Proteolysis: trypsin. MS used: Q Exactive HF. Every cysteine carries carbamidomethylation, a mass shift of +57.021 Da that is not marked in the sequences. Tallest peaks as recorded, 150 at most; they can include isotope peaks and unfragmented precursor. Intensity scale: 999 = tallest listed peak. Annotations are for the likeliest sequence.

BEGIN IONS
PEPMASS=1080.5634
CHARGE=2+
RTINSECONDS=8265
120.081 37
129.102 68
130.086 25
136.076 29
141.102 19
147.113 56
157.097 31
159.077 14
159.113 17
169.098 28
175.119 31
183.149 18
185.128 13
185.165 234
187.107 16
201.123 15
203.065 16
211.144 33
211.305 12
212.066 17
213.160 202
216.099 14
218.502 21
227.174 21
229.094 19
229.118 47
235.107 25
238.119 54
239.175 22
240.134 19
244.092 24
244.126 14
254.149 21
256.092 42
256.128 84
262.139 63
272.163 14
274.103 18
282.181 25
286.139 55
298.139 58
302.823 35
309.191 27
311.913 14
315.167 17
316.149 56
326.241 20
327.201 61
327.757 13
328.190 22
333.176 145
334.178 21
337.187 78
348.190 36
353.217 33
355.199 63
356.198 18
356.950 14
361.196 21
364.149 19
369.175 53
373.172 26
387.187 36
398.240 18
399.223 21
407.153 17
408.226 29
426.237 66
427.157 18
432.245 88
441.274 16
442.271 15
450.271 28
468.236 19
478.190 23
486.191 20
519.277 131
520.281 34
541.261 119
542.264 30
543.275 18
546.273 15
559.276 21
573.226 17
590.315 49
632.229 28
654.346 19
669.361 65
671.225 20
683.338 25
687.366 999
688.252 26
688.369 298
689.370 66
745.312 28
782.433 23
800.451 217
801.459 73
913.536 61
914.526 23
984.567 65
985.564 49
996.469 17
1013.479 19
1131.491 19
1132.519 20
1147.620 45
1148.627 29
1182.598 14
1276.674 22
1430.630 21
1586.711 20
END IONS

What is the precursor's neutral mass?
2159.112 Da. Working: subtract the proton mass 1.00728 from the m/z, then multiply by 2.

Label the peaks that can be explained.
[(129.102, "y1-H2O"), (130.086, "y1-NH3"), (136.076, "imm Y"), (141.102, "internal PA-CO"), (147.113, "y1"), (159.077, "internal SA"), (159.113, "internal SV-CO"), (169.098, "internal PA"), (183.149, "internal IP-CO"), (185.128, "internal AI"), (185.165, "a2"), (187.107, "internal SV"), (201.123, "internal ID-CO"), (203.065, "internal DS"), (211.144, "internal IP"), (213.160, "b2"), (216.099, "internal SAG"), (227.174, "internal II"), (229.094, "internal NN"), (229.118, "internal ID"), (235.107, "internal YA"), (238.119, "internal PAS-H2O"), (244.092, "internal NE"), (244.126, "y2-H2O"), (256.092, "internal DSA-H2O"), (256.128, "internal PAS"), (262.139, "y2"), (274.103, "internal DSA"), (282.181, "internal IPA"), (286.139, "internal VAD"), (315.167, "y3-H2O"), (316.149, "y3-NH3"), (326.241, "b3"), (333.176, "y3"), (334.178, "y3 iso1"), (348.190, "internal YAI"), (355.199, "internal PASV"), (364.149, "internal EYA"), (373.172, "internal SVAD"), (387.187, "internal IDSA"), (407.153, "internal NEY"), (426.237, "internal PASVA"), (432.245, "y4"), (441.274, "b4"), (478.190, "internal NEYA"), (519.277, "y5"), (520.281, "y5 iso1"), (541.261, "internal PASVAD"), (542.264, "internal PASVAD iso1"), (590.315, "y6"), (669.361, "y7-H2O"), (687.366, "y7"), (688.369, "y7 iso1"), (689.370, "y7 iso2"), (782.433, "y8-H2O"), (800.451, "y8"), (801.459, "y8 iso1"), (913.536, "y9"), (984.567, "y10"), (985.564, "y10 iso1"), (996.469, "b10-NH3"), (1276.674, "y12")]

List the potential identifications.
#1 LVIDSAGNNEYAIIPASVADK: secure, 99%

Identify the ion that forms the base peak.
Peak at m/z 687.366, assigned y7: the last 7 residues (PASVADK), charge 1+.

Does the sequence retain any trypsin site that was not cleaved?
Count: 0.

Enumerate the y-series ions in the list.
y1, y2, y3, y4, y5, y6, y7, y8, y9, y10 and y12.